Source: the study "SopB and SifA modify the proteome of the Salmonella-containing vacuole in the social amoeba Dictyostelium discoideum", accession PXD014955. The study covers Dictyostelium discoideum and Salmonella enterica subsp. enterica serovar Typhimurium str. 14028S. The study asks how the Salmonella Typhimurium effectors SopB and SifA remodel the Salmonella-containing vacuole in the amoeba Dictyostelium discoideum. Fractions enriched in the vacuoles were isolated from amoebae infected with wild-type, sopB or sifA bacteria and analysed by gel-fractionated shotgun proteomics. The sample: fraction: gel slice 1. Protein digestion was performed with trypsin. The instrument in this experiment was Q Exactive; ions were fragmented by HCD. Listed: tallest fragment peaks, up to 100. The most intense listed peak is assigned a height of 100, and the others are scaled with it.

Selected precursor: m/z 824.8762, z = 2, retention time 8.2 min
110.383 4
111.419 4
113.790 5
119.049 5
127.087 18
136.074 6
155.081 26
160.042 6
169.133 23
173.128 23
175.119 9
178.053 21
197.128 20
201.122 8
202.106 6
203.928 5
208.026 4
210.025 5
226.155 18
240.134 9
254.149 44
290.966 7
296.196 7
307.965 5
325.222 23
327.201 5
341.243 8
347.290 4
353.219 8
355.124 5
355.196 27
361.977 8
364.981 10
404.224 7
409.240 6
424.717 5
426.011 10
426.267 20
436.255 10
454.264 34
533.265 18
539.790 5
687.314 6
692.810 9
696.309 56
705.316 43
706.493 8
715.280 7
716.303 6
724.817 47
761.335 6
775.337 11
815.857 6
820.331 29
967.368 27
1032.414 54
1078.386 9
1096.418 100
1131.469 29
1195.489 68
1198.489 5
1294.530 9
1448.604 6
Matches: {"VTGPVVEM[Oxidation]DGDEQTR": "99%"}
Mods: oxidation on M8
Calculated monoisotopic mass: 1647.7410 Da
Mass error: -1.9 ppm
Share of listed intensity explained: 73%
Bond coverage: 12 of 14
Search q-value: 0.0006
Organism: Dictyostelium discoideum
Residues the ladder does not order: G10-D11, Q13-T14
Annotated peaks: {"1096.418": "y9", "1195.489": "y10", "696.309": "y12^2", "1032.414": "y9-CH4SO", "724.817": "y13^2", "254.149": "int. GPV", "705.316": "y6", "454.264": "b5", "820.331": "y7", "967.368": "y8", "355.196": "b4", "155.081": "int. GP", "169.133": "int. PV-CO", "173.128": "a2", "426.267": "a5", "197.128": "int. PV", "533.265": "y4", "127.087": "int. GP-CO", "775.337": "y14^2", "436.255": "b5-H2O", "240.134": "b3-H2O", "175.119": "y1", "201.122": "b2", "353.219": "int. GPVV", "296.196": "int. PVV", "404.224": "y3", "716.303": "y13-NH3^2", "815.857": "prec-H2O^2", "327.201": "a4"}